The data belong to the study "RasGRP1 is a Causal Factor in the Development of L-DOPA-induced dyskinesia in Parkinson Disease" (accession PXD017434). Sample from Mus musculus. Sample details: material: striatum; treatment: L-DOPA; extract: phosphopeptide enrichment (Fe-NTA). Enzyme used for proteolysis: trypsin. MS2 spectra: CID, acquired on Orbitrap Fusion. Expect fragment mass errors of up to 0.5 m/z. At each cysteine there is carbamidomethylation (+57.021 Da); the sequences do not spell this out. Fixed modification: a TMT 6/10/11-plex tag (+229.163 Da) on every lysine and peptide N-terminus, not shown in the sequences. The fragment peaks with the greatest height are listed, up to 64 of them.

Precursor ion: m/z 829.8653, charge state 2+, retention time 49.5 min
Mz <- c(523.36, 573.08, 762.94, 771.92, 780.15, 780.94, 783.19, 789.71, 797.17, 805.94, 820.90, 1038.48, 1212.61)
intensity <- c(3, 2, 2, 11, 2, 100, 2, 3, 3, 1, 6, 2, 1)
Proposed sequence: SHS(+79.97)METMVGSQR
Estimated probability: 0.50
Alternatives: S(+79.97)HSMETMVGSQR (prob. 0.35)
Taxon: Mus musculus; Precursor neutral mass: 1657.716 Da
What each peak is, assuming the first: parent-H3PO4++ 780.94, parent-H2O++ 820.90, b3-H3PO4+ 523.36, b5-H3PO4+ 783.19, b8+ 1212.61